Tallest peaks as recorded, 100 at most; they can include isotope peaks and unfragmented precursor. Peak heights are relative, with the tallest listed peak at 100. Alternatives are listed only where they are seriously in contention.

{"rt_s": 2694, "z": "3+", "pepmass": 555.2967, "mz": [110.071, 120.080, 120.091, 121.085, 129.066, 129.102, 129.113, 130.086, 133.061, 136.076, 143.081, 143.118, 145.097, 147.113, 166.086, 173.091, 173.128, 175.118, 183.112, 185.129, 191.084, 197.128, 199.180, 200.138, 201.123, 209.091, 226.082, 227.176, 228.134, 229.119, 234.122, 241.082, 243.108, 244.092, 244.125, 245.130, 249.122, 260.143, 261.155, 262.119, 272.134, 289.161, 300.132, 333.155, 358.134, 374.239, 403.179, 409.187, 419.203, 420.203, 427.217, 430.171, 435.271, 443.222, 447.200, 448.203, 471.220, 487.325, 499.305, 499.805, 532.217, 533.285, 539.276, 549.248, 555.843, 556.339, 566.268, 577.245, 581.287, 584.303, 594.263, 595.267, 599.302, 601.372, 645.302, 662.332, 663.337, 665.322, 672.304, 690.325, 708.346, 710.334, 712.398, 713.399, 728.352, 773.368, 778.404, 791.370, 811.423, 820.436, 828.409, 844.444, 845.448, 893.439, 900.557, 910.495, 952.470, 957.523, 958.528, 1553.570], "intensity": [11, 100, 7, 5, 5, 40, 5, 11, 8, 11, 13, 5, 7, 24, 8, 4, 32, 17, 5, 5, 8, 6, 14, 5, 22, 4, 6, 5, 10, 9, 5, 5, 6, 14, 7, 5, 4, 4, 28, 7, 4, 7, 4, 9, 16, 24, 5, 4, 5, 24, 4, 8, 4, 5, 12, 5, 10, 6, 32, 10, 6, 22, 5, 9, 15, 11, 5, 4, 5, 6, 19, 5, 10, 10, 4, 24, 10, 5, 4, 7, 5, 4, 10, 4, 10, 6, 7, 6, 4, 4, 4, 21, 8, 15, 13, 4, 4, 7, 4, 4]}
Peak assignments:
  147.113 y1 +K
  261.155 y2 +N
  374.239 y3 +I
  487.325 y4 +I
  601.372 y5 +N
  844.444 y7 +DQ
  957.523 y8 +I
  333.155 b3 +FGQ
  447.200 b4 +N
  594.263 b5 +F
  820.436 b7 +LI
  129.102 y1-H2O
  130.086 y1-NH3
  244.125 y2-NH3
  712.398 y6-NH3
  430.171 b4-NH3
  577.245 b5-NH3
  690.325 b6-NH3
  419.203 a4
  566.268 a5
  300.132 internal GQN
  358.134 internal DQN
  471.220 internal IDQN
  120.080 imm. F
  121.085 imm. F isotope
  448.203 b4 isotope
  595.267 b5 isotope
  713.399 y6-NH3 isotope
  845.448 y7 isotope
  958.528 y8 isotope
First choice: FGQNFLIDQNIINK
Reliability: very strong, 99%
Mods: none
Chemical formula: C76H118N20O22
Error: -2.8 ppm
Intensity explained: 41%
Bond coverage: 10 of 13
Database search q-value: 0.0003
Neutral mass: 1662.868 Da
Apparently also in the isolation window: TPLSEAEFEEIMNR (3+, m/z 555.93): y1 175.118, y2 289.161, y3 420.203, y4 533.285, b6 599.302, y5 662.332, y6 791.370

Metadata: The digestion used trypsin. Spectra were acquired by HCD fragmentation; the instrument was Orbitrap Exploris 480.